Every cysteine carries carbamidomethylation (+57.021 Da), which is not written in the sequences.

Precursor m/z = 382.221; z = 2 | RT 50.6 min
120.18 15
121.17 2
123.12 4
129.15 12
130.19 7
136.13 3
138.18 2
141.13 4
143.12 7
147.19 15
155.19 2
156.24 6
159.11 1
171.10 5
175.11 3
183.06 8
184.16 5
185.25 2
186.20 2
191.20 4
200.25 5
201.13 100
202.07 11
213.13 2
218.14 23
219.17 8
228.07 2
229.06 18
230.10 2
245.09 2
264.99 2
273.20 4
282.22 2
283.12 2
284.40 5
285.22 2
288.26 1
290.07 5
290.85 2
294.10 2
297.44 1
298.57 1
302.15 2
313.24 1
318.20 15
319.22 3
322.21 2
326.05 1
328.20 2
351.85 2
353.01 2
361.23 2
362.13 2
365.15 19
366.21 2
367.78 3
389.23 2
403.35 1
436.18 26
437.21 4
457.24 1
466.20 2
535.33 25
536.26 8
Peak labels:
120.18  immonium F
129.15  y1-18
147.19  y1
201.13  a2
218.14  y2
229.06  b2
365.15  y3
366.21  y3 isotope
436.18  y4
437.21  y4 isotope
535.33  y5
536.26  y5 isotope
Peptide call: DLVAFAK (strong, 95%)
Calculated mass: 762.4276 Da
Explained intensity: 61%
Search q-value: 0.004
Measured neutral mass: 762.427 Da

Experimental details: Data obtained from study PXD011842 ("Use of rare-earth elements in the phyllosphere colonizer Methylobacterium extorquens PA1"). Sample organism: Methylorubrum extorquens PA1. Sample conditions: strain: PA1; material: bacterial cells. Proteolysis was carried out with trypsin. Acquired on Orbitrap Fusion with HCD. Fragment masses are of low resolution, good to about 0.5 m/z.